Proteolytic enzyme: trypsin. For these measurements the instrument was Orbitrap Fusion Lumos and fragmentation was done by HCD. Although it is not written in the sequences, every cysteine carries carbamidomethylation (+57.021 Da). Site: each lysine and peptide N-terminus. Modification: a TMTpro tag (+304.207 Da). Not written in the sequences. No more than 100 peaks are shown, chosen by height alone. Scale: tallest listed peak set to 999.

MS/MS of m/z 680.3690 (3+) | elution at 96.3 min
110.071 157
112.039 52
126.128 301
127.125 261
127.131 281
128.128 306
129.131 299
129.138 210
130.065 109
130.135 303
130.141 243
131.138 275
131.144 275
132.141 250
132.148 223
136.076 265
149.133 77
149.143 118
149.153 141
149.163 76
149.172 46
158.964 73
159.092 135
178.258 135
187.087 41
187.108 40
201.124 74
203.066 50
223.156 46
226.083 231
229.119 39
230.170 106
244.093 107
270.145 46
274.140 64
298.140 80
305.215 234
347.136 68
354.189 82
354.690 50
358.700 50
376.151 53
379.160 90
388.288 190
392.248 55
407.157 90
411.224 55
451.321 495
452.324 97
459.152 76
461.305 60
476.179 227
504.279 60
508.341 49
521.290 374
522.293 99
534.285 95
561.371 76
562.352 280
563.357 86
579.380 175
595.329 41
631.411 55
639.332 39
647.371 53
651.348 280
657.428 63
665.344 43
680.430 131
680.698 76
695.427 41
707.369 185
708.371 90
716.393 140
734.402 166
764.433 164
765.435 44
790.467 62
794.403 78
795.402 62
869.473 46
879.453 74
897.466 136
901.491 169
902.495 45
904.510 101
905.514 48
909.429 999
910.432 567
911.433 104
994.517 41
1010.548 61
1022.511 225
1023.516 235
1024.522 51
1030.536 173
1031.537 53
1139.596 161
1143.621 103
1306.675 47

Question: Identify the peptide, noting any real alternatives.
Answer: NNLSYIEHIFEISR (confidence 0.99)

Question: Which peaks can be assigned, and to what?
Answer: tag reporter at 128.13; tag reporter at 130.14; tag reporter at 126.13; tag reporter at 129.13; tag reporter at 127.13; y5 at 651.35; tag reporter at 131.14; tag reporter at 131.14; imm. Y at 136.08; tag reporter at 127.13; tag reporter at 132.14; tag reporter at 130.14; cleaved tag at 305.22; tag reporter at 132.15; tag reporter at 129.14; y8 at 1030.54; y7 at 901.49; y6 at 764.43; imm. H at 110.07; b4-NH3 at 716.39; y9 at 1143.62; b5-NH3 at 879.45; y4 at 504.28; y8 M+1 at 1031.54; y10 at 1306.68; y7 M+1 at 902.50; y6 M+1 at 765.44

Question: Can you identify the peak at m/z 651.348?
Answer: You are looking at y5 at m/z 651.348, which corresponds to the last 5 residues (FEISR), charge 1+.

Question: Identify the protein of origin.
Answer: Isoform 2 of Astrocytic phosphoprotein PEA-15 (Pea15, Q62048-2), residues 36 to 49.

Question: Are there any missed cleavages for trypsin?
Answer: No missed cleavages.

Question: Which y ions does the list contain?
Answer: y4, y5, y6, y7, y8, y9 and y10.